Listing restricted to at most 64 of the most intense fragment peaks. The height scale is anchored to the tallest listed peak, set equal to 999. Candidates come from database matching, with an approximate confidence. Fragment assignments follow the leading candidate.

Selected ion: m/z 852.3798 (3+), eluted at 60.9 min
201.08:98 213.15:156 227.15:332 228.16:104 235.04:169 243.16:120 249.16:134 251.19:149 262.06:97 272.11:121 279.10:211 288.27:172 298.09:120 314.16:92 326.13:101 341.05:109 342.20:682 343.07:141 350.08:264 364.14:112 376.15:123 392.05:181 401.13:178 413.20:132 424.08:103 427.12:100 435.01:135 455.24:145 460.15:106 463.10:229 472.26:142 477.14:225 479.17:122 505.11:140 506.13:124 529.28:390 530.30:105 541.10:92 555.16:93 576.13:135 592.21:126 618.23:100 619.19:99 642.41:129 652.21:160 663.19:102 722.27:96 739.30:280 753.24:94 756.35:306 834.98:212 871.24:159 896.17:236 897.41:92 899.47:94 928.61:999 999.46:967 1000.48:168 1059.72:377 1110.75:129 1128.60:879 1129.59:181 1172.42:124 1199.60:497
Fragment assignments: y2 262.06, y3 376.15, y4 505.11, y5 652.21, y7 896.17, y9 1172.42, y12-H2O²⁺ 756.35, b3-NH3 326.13
Proposed sequence: INDFEFYPDIEIYDEFENDK
Confidence: 0.90
Mods: none
Molecular formula: C118H159N23O41
Backbone bonds with an ion: 6 of 19
Protein: Immunity protein YxxD (yxxD, P40737)
Measured neutral mass: 2554.118 Da
Order taken from the database: I1-E11, I12-Y13, D14-E15, D19-K20

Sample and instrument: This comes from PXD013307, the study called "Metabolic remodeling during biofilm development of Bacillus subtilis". Sample source (organism): Bacillus subtilis subsp. subtilis NCIB 3610 = ATCC 6051 = DSM 10. Protease for the digest: trypsin. These are HCD spectra. Fragment tolerance: 0.5 m/z.